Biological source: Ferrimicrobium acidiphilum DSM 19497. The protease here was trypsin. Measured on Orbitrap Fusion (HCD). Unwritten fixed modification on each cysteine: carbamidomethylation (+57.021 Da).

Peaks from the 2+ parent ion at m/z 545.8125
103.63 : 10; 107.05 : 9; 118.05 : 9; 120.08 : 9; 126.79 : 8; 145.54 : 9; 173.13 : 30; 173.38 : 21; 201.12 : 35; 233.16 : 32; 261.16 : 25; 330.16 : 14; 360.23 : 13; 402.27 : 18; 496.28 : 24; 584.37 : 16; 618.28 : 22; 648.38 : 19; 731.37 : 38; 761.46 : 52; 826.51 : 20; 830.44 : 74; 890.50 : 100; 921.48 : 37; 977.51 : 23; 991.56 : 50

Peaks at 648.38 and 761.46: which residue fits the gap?
The step is 113.08; leucine or isoleucine (L/I) has residue mass 113.08 and matches it.

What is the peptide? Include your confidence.
VTQ(+0.98)LM(+15.99)VGVVK (prob. 0.99)

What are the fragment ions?
y4 = 402.27, y6 = 648.38, y7 = 761.46, y8 = 890.50, y9 = 991.56, y9^2 = 496.28, b2 = 201.12, b3 = 330.16, y6-CH4SO = 584.37, y8-CH4SO = 826.51, a2 = 173.13

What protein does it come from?
Penicillin-binding protein A (pbpA, A0A0D8FUB7), residues 393 to 402.

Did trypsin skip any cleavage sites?
Missed cleavages: none.

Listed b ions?
b2 and b3.